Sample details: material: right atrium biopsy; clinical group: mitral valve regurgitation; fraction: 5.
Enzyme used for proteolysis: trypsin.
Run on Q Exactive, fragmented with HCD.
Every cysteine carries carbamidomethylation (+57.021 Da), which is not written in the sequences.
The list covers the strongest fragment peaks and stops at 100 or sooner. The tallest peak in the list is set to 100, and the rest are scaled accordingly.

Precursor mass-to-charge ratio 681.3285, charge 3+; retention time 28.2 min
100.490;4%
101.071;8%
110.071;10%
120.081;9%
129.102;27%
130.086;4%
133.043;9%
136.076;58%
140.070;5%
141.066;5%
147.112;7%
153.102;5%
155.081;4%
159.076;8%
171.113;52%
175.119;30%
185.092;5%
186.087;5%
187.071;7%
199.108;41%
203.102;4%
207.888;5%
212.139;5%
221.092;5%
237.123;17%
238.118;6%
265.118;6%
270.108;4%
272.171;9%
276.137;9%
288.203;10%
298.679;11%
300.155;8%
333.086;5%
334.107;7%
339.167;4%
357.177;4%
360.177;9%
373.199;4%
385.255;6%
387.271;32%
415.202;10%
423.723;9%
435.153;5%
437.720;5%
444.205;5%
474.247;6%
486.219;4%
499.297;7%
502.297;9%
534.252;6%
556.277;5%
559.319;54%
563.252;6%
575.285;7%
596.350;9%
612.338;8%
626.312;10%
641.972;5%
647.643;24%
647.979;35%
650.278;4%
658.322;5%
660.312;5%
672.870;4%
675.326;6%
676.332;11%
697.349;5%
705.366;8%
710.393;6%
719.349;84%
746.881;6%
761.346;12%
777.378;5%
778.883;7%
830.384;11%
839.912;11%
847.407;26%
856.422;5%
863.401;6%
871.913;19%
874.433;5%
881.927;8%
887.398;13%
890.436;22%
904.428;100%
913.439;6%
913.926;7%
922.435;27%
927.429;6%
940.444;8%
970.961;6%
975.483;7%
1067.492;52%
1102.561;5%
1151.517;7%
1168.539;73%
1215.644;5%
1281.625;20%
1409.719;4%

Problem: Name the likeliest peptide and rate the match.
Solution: TPTGEM(ox)KITYGQCGDVLR, probability 99%

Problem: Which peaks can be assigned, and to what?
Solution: 101.071 Imm-Q; 133.043 Imm-C(cam); 136.076 Imm-Y; 141.066 TG-H2O internal; 159.076 TG internal; 171.113 a2; 175.119 y1; 186.087 GQ internal; 187.071 GE internal; 199.108 b2; 221.092 YG internal; 237.123 TY-CO internal; 265.118 TY internal; 276.137 M(ox)K internal; 288.203 y2; 300.155 b3; 333.086 CGD internal; 334.107 GEM(ox) internal; 339.167 b4-H2O; 357.177 b4; 360.177 y6(2+); 387.271 y3; 415.202 y7-H2O(2+); 435.153 TGEM(ox) internal; 437.720 b8(2+); 444.205 y8-NH3(2+); 486.219 b5; 502.297 y4; 534.252 y9(2+); 559.319 y5; 647.643 y17(3+); 647.979 y17(3+) 13C; 675.326 precursor-H2O(3+); 697.349 b7-CH4SO; 705.366 y12(2+); 719.349 y6; 746.881 y13-CH4SO(2+); 761.346 b7; 778.883 y13(2+); 830.384 y7-NH3; 839.912 y15-CH4SO(2+); 847.407 y7; 856.422 b8-H2O; 863.401 y15-NH3(2+); 871.913 y15(2+); 874.433 b8; 887.398 y8-NH3; 890.436 y16-CH4SO(2+); 904.428 y8; 913.439 y16-H2O(2+); 913.926 y16-NH3(2+); 922.435 y16(2+); 970.961 y17(2+); 975.483 b9; 1067.492 y9; 1151.517 y10-NH3; 1168.539 y10; 1281.625 y11; 1409.719 y12